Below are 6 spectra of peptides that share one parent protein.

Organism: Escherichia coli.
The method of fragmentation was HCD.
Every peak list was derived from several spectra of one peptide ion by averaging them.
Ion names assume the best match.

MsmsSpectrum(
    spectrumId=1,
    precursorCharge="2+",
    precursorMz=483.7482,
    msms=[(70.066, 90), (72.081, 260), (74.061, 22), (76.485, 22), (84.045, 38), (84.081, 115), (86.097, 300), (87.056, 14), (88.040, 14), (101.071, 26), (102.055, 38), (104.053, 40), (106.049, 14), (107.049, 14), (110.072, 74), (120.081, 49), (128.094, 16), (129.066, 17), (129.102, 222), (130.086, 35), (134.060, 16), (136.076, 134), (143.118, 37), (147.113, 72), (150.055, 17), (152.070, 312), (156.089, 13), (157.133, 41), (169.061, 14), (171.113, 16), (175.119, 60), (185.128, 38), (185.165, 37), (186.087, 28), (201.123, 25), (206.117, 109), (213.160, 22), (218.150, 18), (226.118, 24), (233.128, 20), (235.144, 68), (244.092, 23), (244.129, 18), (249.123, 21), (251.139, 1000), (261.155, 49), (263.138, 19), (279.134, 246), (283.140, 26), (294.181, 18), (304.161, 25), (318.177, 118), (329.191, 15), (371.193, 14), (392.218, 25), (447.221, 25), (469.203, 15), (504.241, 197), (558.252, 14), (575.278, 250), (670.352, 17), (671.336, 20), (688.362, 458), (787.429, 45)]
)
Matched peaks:
mz,ion
147.11,y1 +K
261.16,y2 +N
318.18,y3 +G
447.22,y4 +E
504.24,y5 +G
575.28,y6 +A
688.36,y7 +L
787.43,y8 +V
279.13,b2 +Y(+15.99)V
392.22,b3 +L
129.10,y1-H2O
130.09,y1-NH3
244.13,y2-NH3
558.25,y6-NH3
670.35,y7-H2O
671.34,y7-NH3
152.07,a1
251.14,a2
101.07,internal-AG-CO
129.07,internal-AG
157.13,internal-LA-CO
185.13,internal-LA
185.17,internal-VL-CO
213.16,internal-VL
244.09,internal-GEG
371.19,internal-LAGE
72.08,V immonium
84.05,E-H2O immonium
84.08,K-NH3 immonium
86.10,L/I immonium
87.06,N immonium
102.06,E immonium
136.08,Y immonium
Matches: {"Y(+15.99)VLAGEGNK": 0.99}

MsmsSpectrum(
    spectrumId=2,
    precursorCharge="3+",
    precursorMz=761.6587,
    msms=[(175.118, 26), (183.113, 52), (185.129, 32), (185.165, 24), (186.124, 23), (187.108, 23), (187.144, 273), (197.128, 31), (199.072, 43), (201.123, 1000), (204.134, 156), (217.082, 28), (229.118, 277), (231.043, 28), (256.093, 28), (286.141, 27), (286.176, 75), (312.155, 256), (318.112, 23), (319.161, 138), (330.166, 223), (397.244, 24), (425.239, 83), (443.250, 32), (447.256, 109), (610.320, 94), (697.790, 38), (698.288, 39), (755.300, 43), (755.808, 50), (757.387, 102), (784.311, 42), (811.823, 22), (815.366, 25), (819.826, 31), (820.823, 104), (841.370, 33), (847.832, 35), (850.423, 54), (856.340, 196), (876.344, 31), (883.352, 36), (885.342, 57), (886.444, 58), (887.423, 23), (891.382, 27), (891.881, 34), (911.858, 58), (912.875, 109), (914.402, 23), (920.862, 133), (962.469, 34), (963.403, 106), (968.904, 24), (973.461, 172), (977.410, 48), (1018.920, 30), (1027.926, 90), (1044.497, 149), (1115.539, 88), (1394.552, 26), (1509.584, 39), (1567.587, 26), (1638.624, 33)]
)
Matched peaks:
mz,ion
204.13,y2 +GK
319.16,y3 +D
447.26,y4 +K
610.32,y5 +Y
757.39,y6 +F
973.46,y8 +SE
1044.50,y9 +A
1115.54,y10 +A
819.83,y12++ +DC(+305.07)
885.34,y13++ +M
920.86,y14++ +A
977.41,y15++ +L
1027.93,y16++ +T
229.12,b2 +DI
330.17,b3 +T
443.25,b4 +L
186.12,y2-H2O
187.11,y2-NH3
876.34,y13-H2O++
911.86,y14-H2O++
1018.92,y16-H2O++
312.16,b3-H2O
425.24,b4-H2O
201.12,a2
185.13,internal-LA
199.07,internal-SE-H2O
217.08,internal-SE
286.18,internal-TLA
318.11,internal-AMD
Matches: {"DITLAMDC(+305.07)AASEFYKDGK": 0.99}

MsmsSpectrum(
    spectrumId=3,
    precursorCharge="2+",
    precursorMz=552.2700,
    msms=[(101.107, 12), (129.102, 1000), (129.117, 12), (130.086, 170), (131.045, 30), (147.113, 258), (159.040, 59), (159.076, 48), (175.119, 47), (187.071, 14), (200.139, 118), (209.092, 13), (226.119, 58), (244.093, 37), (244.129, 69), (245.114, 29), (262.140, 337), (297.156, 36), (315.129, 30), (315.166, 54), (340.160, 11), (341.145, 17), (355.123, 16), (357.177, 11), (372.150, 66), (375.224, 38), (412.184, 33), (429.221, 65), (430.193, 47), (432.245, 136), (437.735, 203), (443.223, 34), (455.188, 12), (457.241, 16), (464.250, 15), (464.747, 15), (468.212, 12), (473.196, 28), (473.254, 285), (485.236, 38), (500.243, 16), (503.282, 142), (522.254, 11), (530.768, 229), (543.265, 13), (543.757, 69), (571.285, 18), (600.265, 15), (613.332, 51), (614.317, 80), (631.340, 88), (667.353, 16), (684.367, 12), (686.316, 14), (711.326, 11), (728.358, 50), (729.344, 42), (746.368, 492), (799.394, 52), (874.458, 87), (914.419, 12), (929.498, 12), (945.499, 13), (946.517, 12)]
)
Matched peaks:
mz,ion
147.11,y1 +K
262.14,y2 +D
375.22,y3 +I
432.25,y4 +G
503.28,y5 +A
631.34,y6 +Q
746.37,y7 +D
874.46,y8 +K
437.74,y8++
945.50,y9 +A
473.25,y9++
159.04,b1 +(+43.01)-D
473.20,b4 +AKD
129.10,y1-H2O
130.09,y1-NH3
244.13,y2-H2O
245.11,y2-NH3
613.33,y6-H2O
614.32,y6-NH3
728.36,y7-H2O
429.22,y8-NH3++
464.25,y9-H2O++
340.16,b3-H2O
341.15,b3-NH3
455.19,b4-H2O
131.05,a1
543.27,precursor-H2O++
543.76,precursor-NH3++
200.14,internal-AK
244.09,internal-DQ
315.13,internal-DQA
315.17,internal-AKD
357.18,internal-AGID
372.15,internal-DQAG
443.22,internal-AKDQ
101.11,K immonium
464.75,y9-H2O++ isotope
946.52,y9 isotope
Matches: {"(+43.01)-DAKDQAGIDK": 0.99}

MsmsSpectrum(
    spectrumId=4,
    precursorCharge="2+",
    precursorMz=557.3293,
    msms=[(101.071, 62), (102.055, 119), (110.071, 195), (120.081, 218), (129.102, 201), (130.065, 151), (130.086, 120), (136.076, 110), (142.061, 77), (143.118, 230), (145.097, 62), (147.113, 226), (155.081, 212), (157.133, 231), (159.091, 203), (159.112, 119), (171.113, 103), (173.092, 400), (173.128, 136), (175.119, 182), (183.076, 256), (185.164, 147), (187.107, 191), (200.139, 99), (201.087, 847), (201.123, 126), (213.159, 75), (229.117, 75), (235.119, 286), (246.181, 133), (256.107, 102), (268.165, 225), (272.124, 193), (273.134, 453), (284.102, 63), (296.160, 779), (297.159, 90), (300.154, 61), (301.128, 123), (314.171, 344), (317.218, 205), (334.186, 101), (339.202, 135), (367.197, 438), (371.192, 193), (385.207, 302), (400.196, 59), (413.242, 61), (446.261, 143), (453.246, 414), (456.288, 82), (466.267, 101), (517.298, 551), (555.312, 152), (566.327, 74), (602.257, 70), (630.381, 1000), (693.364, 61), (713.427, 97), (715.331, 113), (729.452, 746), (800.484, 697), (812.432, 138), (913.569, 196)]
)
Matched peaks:
mz,ion
147.11,y1 +K
246.18,y2 +V
317.22,y3 +A
446.26,y4 +E
517.30,y5 +A
630.38,y6 +I
729.45,y7 +V
800.48,y8 +A
913.57,y9 +L
201.09,b2 +EA
314.17,b3 +L
385.21,b4 +A
129.10,y1-H2O
130.09,y1-NH3
183.08,b2-H2O
296.16,b3-H2O
367.20,b4-H2O
466.27,b5-H2O
102.06,a1
173.09,a2
143.12,internal-AV-CO
171.11,internal-AV
185.16,internal-VI-CO
213.16,internal-VI
272.12,internal-AEA
300.15,internal-EAV
371.19,internal-AEAV
413.24,internal-VIAE
297.16,b3-H2O isotope
Matches: {"EALAVIAEAVK": 0.99}

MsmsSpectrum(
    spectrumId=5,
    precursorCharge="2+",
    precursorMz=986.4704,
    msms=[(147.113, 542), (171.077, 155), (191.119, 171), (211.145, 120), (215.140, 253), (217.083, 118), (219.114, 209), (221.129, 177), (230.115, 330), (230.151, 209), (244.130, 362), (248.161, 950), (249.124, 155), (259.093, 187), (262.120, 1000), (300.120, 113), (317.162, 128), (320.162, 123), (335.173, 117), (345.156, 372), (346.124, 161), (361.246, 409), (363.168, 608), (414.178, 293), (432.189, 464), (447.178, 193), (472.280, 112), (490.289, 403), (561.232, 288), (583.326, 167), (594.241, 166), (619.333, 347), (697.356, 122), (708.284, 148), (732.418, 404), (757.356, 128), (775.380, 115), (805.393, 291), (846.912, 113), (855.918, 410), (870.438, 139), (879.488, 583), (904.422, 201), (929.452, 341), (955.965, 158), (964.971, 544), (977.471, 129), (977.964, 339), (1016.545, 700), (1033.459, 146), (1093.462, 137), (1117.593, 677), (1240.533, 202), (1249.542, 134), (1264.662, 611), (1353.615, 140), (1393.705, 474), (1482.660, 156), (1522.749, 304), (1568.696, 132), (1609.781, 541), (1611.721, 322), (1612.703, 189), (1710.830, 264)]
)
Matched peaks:
mz,ion
147.11,y1 +K
248.16,y2 +T
361.25,y3 +L
490.29,y4 +E
619.33,y5 +E
732.42,y6 +L
879.49,y7 +F
1016.55,y8 +H
1117.59,y9 +T
1264.66,y10 +F
1393.71,y11 +E
697.36,y11++
1522.75,y12 +E
1609.78,y13 +S
805.39,y13++
1710.83,y14 +T
855.92,y14++
929.45,y15++ +F
262.12,b2 +(+43.01)-AF
363.17,b3 +T
708.28,b6 +SEE
1093.46,b9 +FTH
1240.53,b10 +F
1353.62,b11 +L
1482.66,b12 +E
230.15,y2-H2O
472.28,y4-H2O
846.91,y14-H2O++
345.16,b3-H2O
432.19,b4-H2O
561.23,b5-H2O
904.42,b15-H2O++
335.17,a3
977.47,precursor-H2O++
977.96,precursor-NH3++
215.14,internal-LT
217.08,internal-SE
221.13,internal-FT-CO
249.12,internal-FT
259.09,internal-EE
346.12,internal-SEE
447.18,internal-TSEE
Matches: {"(+43.01)-AFTSEEFTHFLEELTK": 0.99}

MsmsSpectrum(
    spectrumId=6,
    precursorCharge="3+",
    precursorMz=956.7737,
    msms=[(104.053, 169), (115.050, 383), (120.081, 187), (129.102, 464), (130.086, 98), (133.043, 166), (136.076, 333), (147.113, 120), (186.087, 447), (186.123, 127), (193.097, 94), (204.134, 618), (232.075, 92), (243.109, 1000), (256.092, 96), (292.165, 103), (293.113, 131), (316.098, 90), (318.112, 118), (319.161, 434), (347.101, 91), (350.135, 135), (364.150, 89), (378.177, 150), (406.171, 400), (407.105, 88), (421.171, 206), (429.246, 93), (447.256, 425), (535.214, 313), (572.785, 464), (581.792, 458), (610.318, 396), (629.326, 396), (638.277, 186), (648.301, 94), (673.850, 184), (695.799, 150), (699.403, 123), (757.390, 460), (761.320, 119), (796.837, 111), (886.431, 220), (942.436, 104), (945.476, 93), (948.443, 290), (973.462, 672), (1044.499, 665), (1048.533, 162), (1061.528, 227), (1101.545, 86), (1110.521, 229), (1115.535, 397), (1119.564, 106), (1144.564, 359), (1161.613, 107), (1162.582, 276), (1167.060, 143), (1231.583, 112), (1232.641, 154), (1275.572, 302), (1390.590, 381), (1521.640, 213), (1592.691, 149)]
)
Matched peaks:
mz,ion
147.11,y1 +K
204.13,y2 +G
319.16,y3 +D
447.26,y4 +K
610.32,y5 +Y
757.39,y6 +F
886.43,y7 +E
973.46,y8 +S
1044.50,y9 +A
1115.54,y10 +A
1275.57,y11 +C(+57.02)
1390.59,y12 +D
695.80,y12++
1521.64,y13 +M
761.32,y13++
1592.69,y14 +A
796.84,y14++
1110.52,y20++
1167.06,y21++ +L
129.10,y1-H2O
130.09,y1-NH3
186.12,y2-H2O
429.25,y4-H2O
232.08,internal-C(+57.02)A
292.17,internal-YK
318.11,internal-AMD
347.10,internal-DC(+57.02)A
364.15,internal-SEF
407.11,internal-MDC(+57.02)
104.05,M immonium
120.08,F immonium
133.04,C(cam) immonium
136.08,Y immonium
Matches: {"AAGYE(+43.99)LGKDITLAMDC(+57.02)AASEFYKDGK": 0.99}

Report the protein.
Enolase (eno, P0A6P9).

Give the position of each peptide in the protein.
DAKDQAGIDK (83-92), EALAVIAEAVK (221-231), AAGYELGKDITLAMDCAASEFYKDGK (232-257), DITLAMDCAASEFYKDGK (240-257), YVLAGEGNK (258-266), AFTSEEFTHFLEELTK (267-282).

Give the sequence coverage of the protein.
Covered residues: 72/432 (17%).